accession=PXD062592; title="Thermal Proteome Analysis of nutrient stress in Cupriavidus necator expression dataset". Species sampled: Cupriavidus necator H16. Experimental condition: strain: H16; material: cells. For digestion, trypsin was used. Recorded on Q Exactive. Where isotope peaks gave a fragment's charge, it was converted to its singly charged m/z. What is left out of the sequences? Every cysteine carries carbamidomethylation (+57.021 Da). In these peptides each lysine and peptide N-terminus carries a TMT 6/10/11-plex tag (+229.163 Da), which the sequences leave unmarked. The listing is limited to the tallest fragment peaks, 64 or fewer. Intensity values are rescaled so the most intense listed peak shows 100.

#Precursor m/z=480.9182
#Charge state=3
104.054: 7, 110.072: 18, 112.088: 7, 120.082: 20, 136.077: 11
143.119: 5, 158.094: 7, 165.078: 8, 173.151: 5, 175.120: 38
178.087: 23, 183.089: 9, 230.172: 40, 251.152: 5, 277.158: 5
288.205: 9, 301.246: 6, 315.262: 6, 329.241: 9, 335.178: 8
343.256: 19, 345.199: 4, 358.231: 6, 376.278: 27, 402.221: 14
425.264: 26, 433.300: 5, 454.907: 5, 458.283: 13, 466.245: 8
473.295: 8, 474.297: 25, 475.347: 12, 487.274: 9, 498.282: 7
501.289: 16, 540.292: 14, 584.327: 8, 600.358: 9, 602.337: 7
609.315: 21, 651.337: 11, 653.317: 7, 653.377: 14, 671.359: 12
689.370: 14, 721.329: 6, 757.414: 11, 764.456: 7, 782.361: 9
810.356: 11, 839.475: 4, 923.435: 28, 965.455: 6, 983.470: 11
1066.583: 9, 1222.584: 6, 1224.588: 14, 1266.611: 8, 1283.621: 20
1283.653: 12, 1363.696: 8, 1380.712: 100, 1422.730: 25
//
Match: VEGQELLVMR + a calcium ion in place of two protons (+37.947 Da) (site open) [strong]
Source protein: Co-chaperonin GroES (groES, Q0KDR8); Location: 77-86; Species: Cupriavidus necator
Peaks accounted for: 230.172: cleaved tag; 175.120: y1; 923.435: b6; 501.289: y4-NH3; 458.283: b2; 810.356: b5; 983.470: y8; 782.361: a5; 329.241: b1; 112.088: imm(R-NH3); 104.054: imm(M); 158.094: y1-NH3; 965.455: y8-H2O; 301.246: a1